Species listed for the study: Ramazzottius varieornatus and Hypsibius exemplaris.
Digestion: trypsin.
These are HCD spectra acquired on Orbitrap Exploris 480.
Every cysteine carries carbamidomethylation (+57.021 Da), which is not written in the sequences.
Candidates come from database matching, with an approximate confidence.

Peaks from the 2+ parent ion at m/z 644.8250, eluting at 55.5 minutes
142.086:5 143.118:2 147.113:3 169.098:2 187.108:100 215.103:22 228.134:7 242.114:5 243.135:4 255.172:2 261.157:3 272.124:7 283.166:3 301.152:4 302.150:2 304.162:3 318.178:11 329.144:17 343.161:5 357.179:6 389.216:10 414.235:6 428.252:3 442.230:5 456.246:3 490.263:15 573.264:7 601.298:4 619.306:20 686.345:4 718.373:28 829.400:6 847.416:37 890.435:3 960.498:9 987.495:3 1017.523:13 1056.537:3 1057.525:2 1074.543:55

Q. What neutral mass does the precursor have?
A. First m/z − 1.00728, then × 2: 1287.635 Da.

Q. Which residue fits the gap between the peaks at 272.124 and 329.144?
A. A gap of 57.020 fits glycine (G), residue mass 57.021.

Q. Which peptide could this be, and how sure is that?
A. DVGGLEVETAGNK
Confidence: 0.99

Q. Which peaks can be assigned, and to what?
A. 147.11 -> y(1) | 187.11 -> a(2) | 215.10 -> b(2) | 228.13 -> internal GGL | 243.14 -> internal LE | 261.16 -> y(2) | 272.12 -> b(3) | 301.15 -> y(3)-NH3 | 318.18 -> y(3) | 329.14 -> b(4) | 357.18 -> internal GGLE | 389.22 -> y(4) | 414.24 -> a(5) | 442.23 -> b(5) | 490.26 -> y(5) | 601.30 -> y(6)-H2O | 619.31 -> y(6) | 718.37 -> y(7) | 829.40 -> y(8)-H2O | 847.42 -> y(8) | 960.50 -> y(9) | 1017.52 -> y(10) | 1056.54 -> y(11)-H2O | 1057.53 -> y(11)-NH3 | 1074.54 -> y(11)

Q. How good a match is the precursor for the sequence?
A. By calculation the m/z is 644.8226, which means an error of +3.7 ppm.

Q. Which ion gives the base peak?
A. The peak at m/z 187.108 comes from a(2), that is, the first 2 residues (DV), charge 1+, minus CO.

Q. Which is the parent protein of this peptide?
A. Fe2OG dioxygenase domain-containing protein (RvY_10814-1, A0A1D1VE06, Ramazzottius varieornatus), residues 206 to 218.